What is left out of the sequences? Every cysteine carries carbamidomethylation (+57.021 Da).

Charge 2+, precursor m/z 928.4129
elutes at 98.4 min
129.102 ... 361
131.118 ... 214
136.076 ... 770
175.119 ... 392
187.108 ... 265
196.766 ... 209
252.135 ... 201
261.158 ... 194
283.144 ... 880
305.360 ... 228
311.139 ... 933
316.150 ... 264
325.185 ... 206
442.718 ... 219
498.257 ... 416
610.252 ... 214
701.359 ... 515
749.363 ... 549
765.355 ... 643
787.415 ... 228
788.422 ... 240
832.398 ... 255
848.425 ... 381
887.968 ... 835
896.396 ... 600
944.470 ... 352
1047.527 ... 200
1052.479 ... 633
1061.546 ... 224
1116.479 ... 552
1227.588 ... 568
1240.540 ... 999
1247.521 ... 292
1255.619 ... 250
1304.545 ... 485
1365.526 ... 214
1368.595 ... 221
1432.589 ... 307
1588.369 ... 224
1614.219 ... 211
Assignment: YFIQGMGYMPSASM[Oxidation]TR
Conf.: 50%
Alternative assignments: YFIQGMGYM[Oxidation]PSASMTR 45%
The fragments leave the site open.
Marked peaks, taking the likeliest candidate: y12-CH4SO (1240.540), b2 (311.139), a2 (283.144), Imm-Y (136.076), y7 (765.355), y10-CH4SO (1052.479), y8 (896.396), y10 (1116.479), y7-CH4SO (701.359), y12 (1304.545), y1 (175.119), y13 (1432.589), y11 (1247.521), y8-CH4SO (832.398), y13-CH4SO (1368.595)

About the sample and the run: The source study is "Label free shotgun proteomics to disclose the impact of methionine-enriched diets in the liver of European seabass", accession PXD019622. In terms of species, the sample is from Dicentrarchus labrax. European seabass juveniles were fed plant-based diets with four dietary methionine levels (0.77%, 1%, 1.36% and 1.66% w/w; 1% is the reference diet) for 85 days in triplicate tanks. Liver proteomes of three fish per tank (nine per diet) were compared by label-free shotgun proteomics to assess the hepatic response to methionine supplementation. Experimental condition: material: liver; time: 85 days of feeding. Proteins were subjected to digestion with trypsin. The measurements were made on Q Exactive.